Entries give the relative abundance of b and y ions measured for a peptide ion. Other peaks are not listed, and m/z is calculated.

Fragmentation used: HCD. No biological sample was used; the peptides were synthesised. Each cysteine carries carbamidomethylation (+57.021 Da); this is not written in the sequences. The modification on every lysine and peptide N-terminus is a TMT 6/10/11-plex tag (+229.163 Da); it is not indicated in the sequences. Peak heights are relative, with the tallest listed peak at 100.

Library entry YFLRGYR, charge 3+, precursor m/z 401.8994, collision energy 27
175.119 = 31 y1; 198.106 = 2 y3²⁺; 276.156 = 3 y4²⁺; 332.698 = 3 y5²⁺; 338.182 = 8 y2; 393.234 = 68 b1; 395.204 = 74 y3; 405.247 = 20 b4²⁺; 406.232 = 23 y6²⁺; 433.758 = 10 b5²⁺
515.290 = 24 b6²⁺; 540.302 = 100 b2; 653.386 = 19 b3; 664.389 = 1 y5; 811.457 = 3 y6

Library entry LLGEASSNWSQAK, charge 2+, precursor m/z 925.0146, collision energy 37
343.254 = 100 b1; 376.276 = 91 y1; 447.313 = 50 y2; 456.338 = 51 b2; 513.360 = 25 b3; 575.371 = 29 y3; 642.402 = 60 b4; 662.403 = 50 y4; 713.440 = 30 b5; 800.472 = 29 b6
848.483 = 24 y5; 887.504 = 20 b7; 962.526 = 18 y6; 1001.547 = 37 b8; 1049.558 = 28 y7; 1136.590 = 21 y8; 1187.626 = 13 b9; 1207.627 = 18 y9; 1274.658 = 11 b10; 1336.669 = 5 y10
1393.691 = 25 y11; 1402.716 = 9 b11; 1473.754 = 10 b12; 1506.775 = 19 y12

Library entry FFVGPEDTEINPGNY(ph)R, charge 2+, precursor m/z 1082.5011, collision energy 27
175.119 = 10 y1; 377.239 = 39 b1; 418.149 = 7 y2; 524.307 = 48 b2; 589.213 = 14 y4; 623.375 = 100 b3; 680.397 = 37 b4; 686.266 = 95 y5; 800.309 = 32 y6; 906.492 = 10 b6
913.393 = 22 y7; 1021.519 = 64 b7; 1143.483 = 60 y9; 1251.609 = 23 b9; 1258.510 = 8 y10; 1364.694 = 28 b10; 1478.736 = 51 b11; 1484.605 = 22 y12; 1541.627 = 49 y13; 1640.695 = 15 y14
1787.764 = 14 y15

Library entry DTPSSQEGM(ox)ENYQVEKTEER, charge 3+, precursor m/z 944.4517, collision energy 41
175.119 = 51 y1; 304.162 = 56 y2; 345.197 = 100 b1; 433.204 = 9 y3; 446.245 = 83 b2; 534.252 = 16 y4; 560.314 = 6 y7²⁺; 624.343 = 6 y8²⁺; 630.330 = 35 b4; 717.362 = 27 b5
762.896 = 14 y10²⁺; 827.418 = 15 y11²⁺; 845.420 = 25 b6; 891.510 = 13 y5; 974.463 = 21 b7; 1020.552 = 13 y6; 1031.484 = 20 b8; 1119.621 = 14 y7; 1247.679 = 10 y8; 1410.743 = 6 y9

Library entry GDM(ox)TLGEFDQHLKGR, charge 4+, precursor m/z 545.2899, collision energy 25
323.205 = 1 y6³⁺; 351.745 = 1 y4²⁺; 402.219 = 3 b2; 410.570 = 3 y8³⁺; 420.274 = 1 y5²⁺; 453.584 = 2 y9³⁺; 472.591 = 9 y10³⁺; 484.304 = 5 y6²⁺; 510.286 = 5 y11³⁺; 541.817 = 6 y7²⁺
549.254 = 6 b3; 615.351 = 14 y8²⁺; 650.302 = 30 b4; 679.873 = 10 y9²⁺; 708.383 = 100 y10²⁺; 763.386 = 3 b5; 764.925 = 9 y11²⁺; 815.449 = 2 y12²⁺; 820.407 = 2 b6; 949.450 = 1 b7

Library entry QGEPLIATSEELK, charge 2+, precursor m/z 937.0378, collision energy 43
358.229 = 66 b1; 376.276 = 61 y1; 415.250 = 48 b2; 489.360 = 32 y2; 544.293 = 100 b3; 618.402 = 14 y3; 641.346 = 27 b4; 747.445 = 7 y4; 754.430 = 45 b5; 834.477 = 12 y5
867.514 = 16 b6; 935.525 = 11 y6; 938.551 = 8 b7; 1006.562 = 10 y7; 1119.646 = 3 y8; 1329.783 = 4 y10

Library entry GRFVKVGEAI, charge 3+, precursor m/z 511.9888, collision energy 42
132.102 = 75 y1; 203.139 = 47 y2; 222.150 = 39 b2²⁺; 295.684 = 7 b3²⁺; 345.218 = 5 b4²⁺; 389.203 = 2 y4; 423.268 = 2 y6²⁺; 443.293 = 7 b2; 472.803 = 3 y7²⁺; 523.847 = 20 b5²⁺
546.337 = 3 y8²⁺; 590.361 = 7 b3; 601.892 = 12 b7²⁺; 666.414 = 32 b8²⁺; 689.430 = 100 b4; 701.932 = 5 b9²⁺; 845.529 = 8 y6; 944.598 = 3 y7